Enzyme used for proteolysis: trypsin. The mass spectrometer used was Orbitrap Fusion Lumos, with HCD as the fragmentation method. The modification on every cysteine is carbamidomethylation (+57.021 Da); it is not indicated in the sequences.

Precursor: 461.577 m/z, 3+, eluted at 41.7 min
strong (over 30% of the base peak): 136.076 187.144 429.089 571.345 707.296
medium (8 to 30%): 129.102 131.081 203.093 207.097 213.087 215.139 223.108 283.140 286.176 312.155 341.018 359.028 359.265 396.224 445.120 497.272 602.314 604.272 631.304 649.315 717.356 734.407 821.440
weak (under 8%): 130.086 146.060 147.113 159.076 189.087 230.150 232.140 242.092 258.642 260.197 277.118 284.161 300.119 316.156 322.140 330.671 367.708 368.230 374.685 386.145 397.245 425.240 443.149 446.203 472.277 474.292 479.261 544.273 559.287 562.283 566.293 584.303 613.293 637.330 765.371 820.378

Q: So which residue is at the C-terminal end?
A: Lysine (K)

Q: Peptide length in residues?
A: A total of 13 residues.

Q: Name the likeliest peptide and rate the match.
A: TKSSGTSYPDVLK
Conf.: high, 99%
Also possible: none in contention

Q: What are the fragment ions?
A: y(1)-H2O (129.102); y(1)-NH3 (130.086); immonium Y (136.076); y(1) (147.113); b(2) (230.150); y(2) (260.197); y(5)++ (286.176); int PDV (312.155); b(7)-H2O++ (316.156); y(3) (359.265); y(6)++ (367.708); int PDVL (425.240); y(4) (474.292); b(6)-H2O (544.273); b(6) (562.283); y(5) (571.345); b(7)-H2O (631.304); b(7) (649.315); y(6) (734.407); y(7) (821.440)

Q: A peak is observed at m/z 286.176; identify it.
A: The ion y(5)++ accounts for m/z 286.176: the last 5 residues (PDVLK), charge 2+.

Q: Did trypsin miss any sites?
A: Count: 1. Location: after K2.

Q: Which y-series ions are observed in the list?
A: y1, y2, y3, y4, y5, y6 and y7.